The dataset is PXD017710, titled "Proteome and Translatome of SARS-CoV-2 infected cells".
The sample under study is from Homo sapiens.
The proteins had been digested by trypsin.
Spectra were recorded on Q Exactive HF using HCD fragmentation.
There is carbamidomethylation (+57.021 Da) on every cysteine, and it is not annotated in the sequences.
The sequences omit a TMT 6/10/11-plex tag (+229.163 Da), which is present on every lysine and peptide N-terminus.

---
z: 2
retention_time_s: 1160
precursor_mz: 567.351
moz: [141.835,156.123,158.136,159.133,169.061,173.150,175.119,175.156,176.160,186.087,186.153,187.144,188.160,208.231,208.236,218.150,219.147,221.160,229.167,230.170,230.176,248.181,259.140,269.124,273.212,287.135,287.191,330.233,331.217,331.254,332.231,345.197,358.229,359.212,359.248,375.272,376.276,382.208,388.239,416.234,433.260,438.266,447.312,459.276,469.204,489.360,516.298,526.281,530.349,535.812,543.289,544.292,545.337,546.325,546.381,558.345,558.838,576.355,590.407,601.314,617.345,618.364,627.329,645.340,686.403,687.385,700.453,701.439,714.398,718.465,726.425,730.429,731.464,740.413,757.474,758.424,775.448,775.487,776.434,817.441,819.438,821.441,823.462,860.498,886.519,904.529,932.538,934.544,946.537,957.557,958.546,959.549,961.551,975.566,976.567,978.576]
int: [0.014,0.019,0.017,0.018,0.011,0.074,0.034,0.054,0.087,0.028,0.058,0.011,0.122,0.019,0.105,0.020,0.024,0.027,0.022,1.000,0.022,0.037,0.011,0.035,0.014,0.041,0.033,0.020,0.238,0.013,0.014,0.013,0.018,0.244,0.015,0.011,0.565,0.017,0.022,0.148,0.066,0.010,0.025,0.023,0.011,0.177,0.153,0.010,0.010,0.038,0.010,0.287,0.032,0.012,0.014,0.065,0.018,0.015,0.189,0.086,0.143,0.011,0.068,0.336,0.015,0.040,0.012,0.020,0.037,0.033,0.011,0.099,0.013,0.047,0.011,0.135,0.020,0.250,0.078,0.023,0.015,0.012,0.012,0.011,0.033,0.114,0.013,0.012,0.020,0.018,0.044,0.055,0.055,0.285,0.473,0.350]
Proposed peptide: GATVEAK (confidence 90%)
PTMs: only the fixed ones; Bonds covered: 6 of 6; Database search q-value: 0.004; Protein: Mediator of DNA damage checkpoint protein 1 (MDC1, Q14676); Protein positions: 240-246; Taxon: Homo sapiens
Annotated peaks:
230.170: cleaved tag
376.276: y1
758.424: b6
730.429: a6
558.345: b4
740.413: b6-H2O
687.385: b5
287.191: b1
447.312: y2
459.276: b3
330.233: a2
358.229: b2
558.838: precursor-NH3++
359.248: y1-NH3
576.355: y3
530.349: a4